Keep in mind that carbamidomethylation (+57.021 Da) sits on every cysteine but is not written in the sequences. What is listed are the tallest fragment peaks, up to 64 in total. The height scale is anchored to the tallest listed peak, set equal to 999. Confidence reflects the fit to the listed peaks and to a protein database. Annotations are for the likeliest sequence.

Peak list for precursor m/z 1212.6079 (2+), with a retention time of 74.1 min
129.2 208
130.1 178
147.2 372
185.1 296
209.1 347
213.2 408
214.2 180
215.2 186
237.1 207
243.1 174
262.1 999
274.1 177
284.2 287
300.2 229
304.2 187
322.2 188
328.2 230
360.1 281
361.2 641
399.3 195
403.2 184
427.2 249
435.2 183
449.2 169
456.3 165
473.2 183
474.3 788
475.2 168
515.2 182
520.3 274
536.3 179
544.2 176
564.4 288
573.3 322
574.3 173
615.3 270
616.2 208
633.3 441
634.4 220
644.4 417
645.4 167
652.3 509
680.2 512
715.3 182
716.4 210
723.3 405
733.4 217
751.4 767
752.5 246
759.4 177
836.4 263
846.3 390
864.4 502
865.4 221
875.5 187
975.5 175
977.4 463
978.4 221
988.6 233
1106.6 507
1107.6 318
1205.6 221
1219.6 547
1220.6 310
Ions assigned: 147.2 -> y1; 262.1 -> y2; 361.2 -> y3; 474.3 -> y4; 573.3 -> y5; 644.4 -> y6; 759.4 -> y7; 975.5 -> y9; 1205.6 -> y11; 680.2 -> b7; 751.4 -> b8; 864.4 -> b9; 977.4 -> b10; 1106.6 -> b11; 1219.6 -> b12; 129.2 -> y1-H2O; 456.3 -> y4-H2O; 733.4 -> b8-H2O; 515.2 -> a6; 652.3 -> a7; 723.3 -> a8; 836.4 -> a9; 846.3 -> y8 or b9-H2O; 475.2 -> y4 isotope; 645.4 -> y6 isotope; 752.5 -> b8 isotope; 865.4 -> b9 isotope; 978.4 -> b10 isotope; 1107.6 -> b11 isotope; 1220.6 -> b12 isotope
Candidates, best first:
#1 GSSPDVHALLEITEESDAVLVDK (prob. 0.99)
Modified residues: none | Calculated mass: 2423.2068 Da | Explained intensity: 59% | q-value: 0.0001 | Protein match: Caveolae-associated protein 1 (CAVIN1, Q6NZI2) | Taxon: Homo sapiens | Measured neutral mass: 2423.201 Da | Residues the ladder does not order: G1-H7, T13-E14, E15-S16

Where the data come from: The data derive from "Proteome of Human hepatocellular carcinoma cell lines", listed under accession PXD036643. The sample material stems from Homo sapiens. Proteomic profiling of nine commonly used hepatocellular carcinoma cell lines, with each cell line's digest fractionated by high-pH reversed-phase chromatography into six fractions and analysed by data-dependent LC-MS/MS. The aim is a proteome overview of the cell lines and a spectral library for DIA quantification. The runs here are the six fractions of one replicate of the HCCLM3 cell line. Sample details: run type: fraction series; strain: HCCLM3; material: cultured cells; health: hepatocellular carcinoma; medium: DMEM with 10% fetal bovine serum; extract: whole-cell lysate tryptic peptides, high-pH reversed-phase fractionated; fraction: 3. Digest: trypsin. Spectra were acquired by HCD fragmentation; the instrument was Q Exactive HF. Low-resolution MS/MS; allow 0.5 m/z on fragment masses.